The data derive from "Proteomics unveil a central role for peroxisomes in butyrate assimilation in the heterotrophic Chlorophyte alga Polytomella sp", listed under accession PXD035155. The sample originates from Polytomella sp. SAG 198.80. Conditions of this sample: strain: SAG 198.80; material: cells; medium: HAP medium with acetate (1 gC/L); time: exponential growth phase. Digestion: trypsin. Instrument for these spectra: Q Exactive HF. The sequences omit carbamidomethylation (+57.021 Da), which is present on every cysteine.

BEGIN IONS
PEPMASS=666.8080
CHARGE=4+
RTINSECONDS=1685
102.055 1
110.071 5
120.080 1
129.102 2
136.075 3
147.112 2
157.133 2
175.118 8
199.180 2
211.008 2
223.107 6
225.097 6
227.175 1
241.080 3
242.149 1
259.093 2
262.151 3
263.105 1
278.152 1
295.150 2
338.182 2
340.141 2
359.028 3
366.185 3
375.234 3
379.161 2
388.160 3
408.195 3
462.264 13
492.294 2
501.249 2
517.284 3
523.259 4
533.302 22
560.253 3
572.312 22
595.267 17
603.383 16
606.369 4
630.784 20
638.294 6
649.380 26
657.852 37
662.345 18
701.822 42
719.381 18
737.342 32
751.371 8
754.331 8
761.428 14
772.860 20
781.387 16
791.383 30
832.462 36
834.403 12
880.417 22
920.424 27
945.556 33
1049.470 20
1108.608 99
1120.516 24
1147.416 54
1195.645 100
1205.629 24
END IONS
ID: KKESGASDDEAAAAAAAAEEEEASLSR, 99%
Modifications: none | Elemental formula: C106H174N32O48 | Monoisotopic mass: 2663.2158 Da | Precursor mass error: -4.8 ppm | Matched intensity: 33% | Bond coverage: 15 of 26 | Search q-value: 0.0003 | Stretches of unproven order: E3-A12
Assignments: y1 at 175.118, y2 at 262.151, y3 at 375.234, y4 at 462.264, y5 at 533.302, y6 at 662.345, y7 at 791.383, y8 at 920.424, y9 at 1049.470, y10 at 1120.516, b2^2 at 129.102, b12^2 at 595.267, b13^2 at 630.784, b15^2 at 701.822, b16^2 at 737.342, b17^2 at 772.860, imm(E) at 102.055
Probably co-isolated: HSYLANLPYVR, 2+, precursor 666.85. Ions: b2 at 225.097, b3 at 388.160, y6 at 761.428, y7 at 832.462, y9 at 1108.608, y10 at 1195.645